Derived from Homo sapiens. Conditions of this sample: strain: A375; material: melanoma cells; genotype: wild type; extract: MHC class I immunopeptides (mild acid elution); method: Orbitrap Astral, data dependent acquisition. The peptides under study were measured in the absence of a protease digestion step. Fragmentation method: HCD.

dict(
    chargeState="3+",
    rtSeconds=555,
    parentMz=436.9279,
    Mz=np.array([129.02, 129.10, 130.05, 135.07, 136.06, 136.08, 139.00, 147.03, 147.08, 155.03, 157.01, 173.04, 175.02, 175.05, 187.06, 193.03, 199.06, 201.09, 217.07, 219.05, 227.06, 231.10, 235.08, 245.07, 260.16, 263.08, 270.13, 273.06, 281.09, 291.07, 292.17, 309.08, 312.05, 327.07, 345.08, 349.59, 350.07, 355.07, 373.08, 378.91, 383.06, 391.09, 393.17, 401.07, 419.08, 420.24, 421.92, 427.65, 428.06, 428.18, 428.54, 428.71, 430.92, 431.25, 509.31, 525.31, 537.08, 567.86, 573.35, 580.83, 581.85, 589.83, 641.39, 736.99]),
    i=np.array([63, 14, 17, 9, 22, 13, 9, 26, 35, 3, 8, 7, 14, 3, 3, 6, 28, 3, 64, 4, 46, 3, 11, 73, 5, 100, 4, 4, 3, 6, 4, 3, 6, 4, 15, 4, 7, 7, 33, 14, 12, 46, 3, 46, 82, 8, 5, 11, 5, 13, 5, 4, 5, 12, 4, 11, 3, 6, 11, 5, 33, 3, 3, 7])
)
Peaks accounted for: y1 +Q at 147.08; y2 +I at 260.16; y8^2 at 509.31; y9^2 +K at 573.35; b2 +YK at 292.17; b6^2 at 420.24; b8^2 +PI at 525.31; b9^2 +I at 581.85; y1-NH3 at 130.05; p-H2O^3 at 430.92; p-NH3^3 at 431.25; Imm-Y at 136.08
Rank 1: YKKYQKPIIQ, 98%
PTMs: none
Chemical formula: C63H101N15O15
Precursor mass error: +1.3 ppm
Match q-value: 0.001
Protein: Beta-glucuronidase (GUSB, P08236)
Location: 529-538
Organism: Homo sapiens
Order taken from the database: K3-K6, P7-I8